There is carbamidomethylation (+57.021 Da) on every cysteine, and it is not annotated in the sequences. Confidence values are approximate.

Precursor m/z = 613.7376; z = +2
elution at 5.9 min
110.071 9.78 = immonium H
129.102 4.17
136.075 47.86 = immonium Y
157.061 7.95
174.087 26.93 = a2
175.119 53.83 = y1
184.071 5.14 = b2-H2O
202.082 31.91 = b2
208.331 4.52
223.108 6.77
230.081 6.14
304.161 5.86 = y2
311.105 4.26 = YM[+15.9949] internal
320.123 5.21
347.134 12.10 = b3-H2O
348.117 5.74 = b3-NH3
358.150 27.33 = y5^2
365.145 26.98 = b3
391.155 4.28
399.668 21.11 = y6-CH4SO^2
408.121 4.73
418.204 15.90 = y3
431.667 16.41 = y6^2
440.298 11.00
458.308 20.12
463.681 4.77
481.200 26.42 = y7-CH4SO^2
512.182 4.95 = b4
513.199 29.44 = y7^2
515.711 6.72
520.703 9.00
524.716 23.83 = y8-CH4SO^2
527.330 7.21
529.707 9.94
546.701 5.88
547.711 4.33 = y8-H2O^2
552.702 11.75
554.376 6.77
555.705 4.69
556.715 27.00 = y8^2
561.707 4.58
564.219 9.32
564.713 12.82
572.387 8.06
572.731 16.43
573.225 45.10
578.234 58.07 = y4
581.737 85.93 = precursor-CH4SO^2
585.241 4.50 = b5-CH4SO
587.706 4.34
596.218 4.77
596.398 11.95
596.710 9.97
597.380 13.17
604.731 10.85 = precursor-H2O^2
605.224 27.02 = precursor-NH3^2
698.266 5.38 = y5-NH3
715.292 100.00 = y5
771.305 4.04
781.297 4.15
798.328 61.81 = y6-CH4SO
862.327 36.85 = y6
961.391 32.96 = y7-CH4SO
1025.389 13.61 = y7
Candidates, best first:
  NSYM[+15.9949]HCNER (high, 99%)
Formula: C47H71N17O18S2; Precursor mass error: +0.2 ppm; Matched intensity: 75%; Backbone bonds with an ion: 8 of 8; Neutral mass: 1225.461 Da

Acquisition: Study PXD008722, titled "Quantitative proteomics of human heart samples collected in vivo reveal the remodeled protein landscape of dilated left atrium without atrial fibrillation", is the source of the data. The sample comes from Homo sapiens. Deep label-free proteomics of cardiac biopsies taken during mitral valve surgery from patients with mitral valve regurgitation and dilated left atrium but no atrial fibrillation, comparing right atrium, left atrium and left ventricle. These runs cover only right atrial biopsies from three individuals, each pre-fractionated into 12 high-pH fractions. Sample conditions: material: right atrium biopsy; clinical group: mitral valve regurgitation; fraction: 12. Digest: trypsin. Mass spectrometer: Q Exactive. Fragmentation method: HCD.